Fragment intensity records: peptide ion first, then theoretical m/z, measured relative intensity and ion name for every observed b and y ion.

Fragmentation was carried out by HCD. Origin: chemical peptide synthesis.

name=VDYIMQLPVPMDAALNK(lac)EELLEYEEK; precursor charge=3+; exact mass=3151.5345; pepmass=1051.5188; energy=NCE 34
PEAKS
mz:147.113 int:49 <y1>
mz:215.103 int:29 <b2>
mz:276.155 int:43 <y2>
mz:378.166 int:100 <b3>
mz:405.198 int:19 <y3>
mz:491.250 int:38 <b4>
mz:568.261 int:93 <y4>
mz:622.291 int:25 <b5>
mz:697.304 int:79 <y5>
mz:750.349 int:30 <b6>
mz:810.388 int:59 <y6>
mz:863.433 int:44 <b7>
mz:923.472 int:42 <y7>
mz:1047.501 int:17 <y17^2>
mz:1052.515 int:71 <y8>
mz:1059.554 int:14 <b9>
mz:1181.557 int:46 <y9>
mz:1381.673 int:31 <y10>
mz:1495.716 int:40 <y11>
//

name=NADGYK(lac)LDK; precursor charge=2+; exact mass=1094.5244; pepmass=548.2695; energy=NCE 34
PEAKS
mz:147.113 int:43 <y1>
mz:186.087 int:43 <b2>
mz:262.140 int:33 <y2>
mz:301.114 int:6 <b3>
mz:369.705 int:3 <y5^2>
mz:375.224 int:37 <y3>
mz:398.216 int:2 <y6^2>
mz:491.248 int:2 <y8^2>
mz:575.340 int:47 <y4>
mz:721.315 int:4 <b6>
mz:738.403 int:14 <y5>
mz:795.425 int:63 <y6>
mz:834.399 int:2 <b7>
mz:910.452 int:100 <y7>
mz:981.489 int:17 <y8>
//

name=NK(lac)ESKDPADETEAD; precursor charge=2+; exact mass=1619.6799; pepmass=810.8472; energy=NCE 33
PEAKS
mz:134.045 int:21 <y1>
mz:205.082 int:21 <y2>
mz:315.166 int:100 <b2>
mz:334.124 int:5 <y3>
mz:435.172 int:6 <y4>
mz:436.211 int:3 <b7^2>
mz:444.209 int:35 <b3>
mz:471.730 int:5 <b8^2>
mz:529.243 int:18 <b9^2>
mz:531.241 int:9 <b4>
mz:593.765 int:20 <b10^2>
mz:644.289 int:14 <b11^2>
mz:659.336 int:4 <b5>
mz:708.810 int:2 <b12^2>
mz:744.328 int:5 <b13^2>
mz:774.363 int:44 <b6>
mz:847.332 int:10 <y8>
mz:942.453 int:22 <b8>
mz:962.359 int:2 <y9>
mz:1057.480 int:20 <b9>
mz:1090.453 int:3 <y10>
mz:1177.485 int:9 <y11>
mz:1186.522 int:20 <b10>
mz:1287.570 int:10 <b11>
mz:1306.528 int:8 <y12>
mz:1416.613 int:5 <b12>
//

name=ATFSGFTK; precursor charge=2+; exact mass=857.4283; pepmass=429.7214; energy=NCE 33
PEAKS
mz:147.113 int:28 <y1>
mz:173.092 int:30 <b2>
mz:248.160 int:57 <y2>
mz:343.679 int:2 <y6^2>
mz:395.229 int:15 <y3>
mz:452.250 int:35 <y4>
mz:539.282 int:100 <y5>
mz:686.351 int:73 <y6>
mz:787.398 int:10 <y7>
//

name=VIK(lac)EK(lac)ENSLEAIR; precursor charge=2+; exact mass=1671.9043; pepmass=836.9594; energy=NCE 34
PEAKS
mz:175.119 int:100 <y1>
mz:213.160 int:8 <b2>
mz:288.203 int:12 <y2>
mz:359.240 int:13 <y3>
mz:413.276 int:16 <b3>
mz:488.283 int:8 <y4>
mz:601.367 int:6 <y5>
mz:688.399 int:9 <y6>
mz:730.883 int:7 <y11^2>
mz:802.442 int:22 <y7>
mz:931.484 int:28 <y8>
mz:1131.600 int:29 <y9>
mz:1260.643 int:37 <y10>
mz:1460.759 int:22 <y11>
//

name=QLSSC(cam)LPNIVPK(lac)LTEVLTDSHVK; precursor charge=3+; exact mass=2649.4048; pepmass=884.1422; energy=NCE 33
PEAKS
mz:147.113 int:11 <y1>
mz:242.150 int:17 <b2>
mz:329.182 int:11 <b3>
mz:416.214 int:6 <b4>
mz:470.272 int:20 <y4>
mz:686.347 int:25 <y6>
mz:769.925 int:42 <y13^2>
mz:799.431 int:32 <y7>
mz:898.499 int:22 <y8>
mz:1027.542 int:15 <y9>
mz:1128.589 int:43 <y10>
mz:1241.674 int:20 <y11>
mz:1538.842 int:100 <y13>
mz:1637.911 int:9 <y14>
//

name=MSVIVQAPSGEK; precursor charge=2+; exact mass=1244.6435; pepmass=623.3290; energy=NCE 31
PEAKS
mz:147.113 int:29 <y1>
mz:219.080 int:46 <b2>
mz:276.155 int:8 <y2>
mz:318.148 int:74 <b3>
mz:333.177 int:6 <y3>
mz:358.682 int:2 <y7^2>
mz:408.217 int:3 <y8^2>
mz:420.209 int:6 <y4>
mz:431.232 int:33 <b4>
mz:517.262 int:100 <y5>
mz:530.301 int:3 <b5>
mz:557.809 int:1 <y11^2>
mz:588.299 int:76 <y6>
mz:658.359 int:3 <b6>
mz:716.357 int:74 <y7>
mz:729.396 int:1 <b7>
mz:815.426 int:95 <y8>
mz:928.510 int:84 <y9>
mz:1027.578 int:19 <y10>
mz:1114.610 int:13 <y11>
//

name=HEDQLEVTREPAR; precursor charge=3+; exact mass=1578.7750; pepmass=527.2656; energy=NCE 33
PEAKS
mz:175.119 int:55 <y1>
mz:246.156 int:4 <y2>
mz:267.109 int:25 <b2>
mz:314.680 int:3 <y5^2>
mz:343.209 int:17 <y3>
mz:376.664 int:1 <b6^2>
mz:382.136 int:7 <b3>
mz:414.738 int:12 <y7^2>
mz:426.198 int:8 <b7^2>
mz:472.251 int:4 <y4>
mz:479.259 int:6 <y8^2>
mz:510.194 int:9 <b4>
mz:535.801 int:5 <y9^2>
mz:599.831 int:33 <y10^2>
mz:619.294 int:4 <b10^2>
mz:623.278 int:5 <b5>
mz:657.344 int:68 <y11^2>
mz:667.820 int:2 <b11^2>
mz:703.339 int:9 <b12^2>
mz:721.865 int:100 <y12^2>
mz:851.389 int:7 <b7>
//

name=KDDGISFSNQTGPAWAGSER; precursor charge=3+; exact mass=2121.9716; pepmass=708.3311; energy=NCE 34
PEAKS
mz:175.119 int:39 <y1>
mz:244.129 int:12 <b2>
mz:304.162 int:5 <y2>
mz:359.156 int:8 <b3>
mz:391.194 int:9 <y3>
mz:425.701 int:1 <b8^2>
mz:437.214 int:19 <y8^2>
mz:448.215 int:48 <y4>
mz:465.725 int:4 <y9^2>
mz:482.722 int:4 <b9^2>
mz:519.252 int:76 <y5>
mz:529.262 int:27 <b5>
mz:546.751 int:5 <b10^2>
mz:616.294 int:16 <b6>
mz:625.786 int:1 <b12^2>
mz:674.312 int:2 <b13^2>
mz:705.331 int:72 <y6>
mz:763.362 int:16 <b7>
mz:776.369 int:35 <y7>
mz:850.394 int:11 <b8>
mz:873.421 int:84 <y8>
mz:930.443 int:100 <y9>
mz:964.437 int:12 <b9>
mz:1031.490 int:46 <y10>
mz:1092.496 int:8 <b10>
mz:1159.549 int:5 <y11>
mz:1193.543 int:5 <b11>
mz:1250.565 int:6 <b12>
mz:1418.655 int:2 <b14>
//

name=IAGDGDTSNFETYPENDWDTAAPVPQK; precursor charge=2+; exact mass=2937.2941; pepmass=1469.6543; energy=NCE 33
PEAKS
mz:185.128 int:5 <b2>
mz:275.171 int:5 <y2>
mz:372.224 int:100 <y3>
mz:568.345 int:29 <y5>
mz:639.382 int:14 <y6>
mz:811.467 int:7 <y8>
mz:1567.739 int:27 <y14>
//